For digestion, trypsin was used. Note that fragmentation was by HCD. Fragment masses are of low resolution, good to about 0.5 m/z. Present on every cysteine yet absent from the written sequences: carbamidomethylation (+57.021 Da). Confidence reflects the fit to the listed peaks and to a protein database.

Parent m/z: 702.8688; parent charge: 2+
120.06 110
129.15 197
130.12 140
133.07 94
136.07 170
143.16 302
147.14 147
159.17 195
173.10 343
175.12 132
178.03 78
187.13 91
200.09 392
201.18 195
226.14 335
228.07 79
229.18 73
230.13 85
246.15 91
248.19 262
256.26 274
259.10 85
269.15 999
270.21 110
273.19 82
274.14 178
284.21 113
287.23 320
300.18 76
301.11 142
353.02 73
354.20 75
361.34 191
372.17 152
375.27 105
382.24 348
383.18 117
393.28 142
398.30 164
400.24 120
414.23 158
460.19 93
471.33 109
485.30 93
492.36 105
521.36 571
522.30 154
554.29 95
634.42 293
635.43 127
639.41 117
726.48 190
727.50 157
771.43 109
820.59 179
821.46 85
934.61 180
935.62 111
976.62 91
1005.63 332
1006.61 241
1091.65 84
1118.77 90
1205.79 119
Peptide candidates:
#1 [Carbamyl]-GVSLANWLCLTK (prob. 85%)
Formula: C62H101N17O18S; Precursor mass error: -0.1 ppm; Share of listed intensity explained: 53%; Residues whose order the peaks leave open: G1-V2
Identified fragments: 147.14 y1 | 248.19 y2 | 361.34 y3 | 521.36 y4 | 634.42 y5 | 820.59 y6 | 934.61 y7 | 1005.63 y8 | 1118.77 y9 | 1205.79 y10 | 200.09 b2 | 287.23 b3 | 400.24 b4 | 471.33 b5 | 771.43 b7 | 129.15 y1-H2O | 269.15 b3-H2O | 382.24 b4-H2O | 159.17 immonium W | 383.18 b4-H2O iso1 | 522.30 y4 iso1 | 635.43 y5 iso1 | 821.46 y6 iso1 | 935.62 y7 iso1 | 1006.61 y8 iso1